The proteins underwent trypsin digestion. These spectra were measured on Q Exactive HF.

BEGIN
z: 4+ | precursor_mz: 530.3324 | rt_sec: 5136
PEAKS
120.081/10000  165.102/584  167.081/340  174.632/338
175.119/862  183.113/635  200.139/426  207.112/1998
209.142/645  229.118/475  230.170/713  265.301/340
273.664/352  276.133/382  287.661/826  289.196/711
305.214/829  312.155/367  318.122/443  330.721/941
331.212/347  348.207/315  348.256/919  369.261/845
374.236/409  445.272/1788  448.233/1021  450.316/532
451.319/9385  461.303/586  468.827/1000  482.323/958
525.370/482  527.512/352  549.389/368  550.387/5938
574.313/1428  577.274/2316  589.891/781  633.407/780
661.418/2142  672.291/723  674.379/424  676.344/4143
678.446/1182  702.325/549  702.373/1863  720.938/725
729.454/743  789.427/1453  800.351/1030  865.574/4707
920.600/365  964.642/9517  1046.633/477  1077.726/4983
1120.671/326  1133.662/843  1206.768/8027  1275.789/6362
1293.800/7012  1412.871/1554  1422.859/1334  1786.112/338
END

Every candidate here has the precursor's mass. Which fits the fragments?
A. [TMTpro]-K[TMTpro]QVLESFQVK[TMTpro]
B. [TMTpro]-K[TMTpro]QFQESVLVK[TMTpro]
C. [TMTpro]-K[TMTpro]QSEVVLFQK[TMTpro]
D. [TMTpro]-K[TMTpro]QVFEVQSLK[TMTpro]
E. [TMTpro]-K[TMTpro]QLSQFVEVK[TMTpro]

Final answer: A, [TMTpro]-K[TMTpro]QVLESFQVK[TMTpro].

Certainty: 99%
Fragment ions: 120.081 immonium F, 276.133 internal-FQ, 305.214 cleaved tag, 331.212 y3-NH3++, 369.261 b1++, 451.319 y1+, 550.387 y2+, 661.418 y3-NH3+, 678.446 y3+, 720.938 b7++, 865.574 b2+, 964.642 b3+, 1077.726 b4+, 1206.768 b5+, 1275.789 b6-H2O+, 1293.800 b6+, 1422.859 b7-H2O+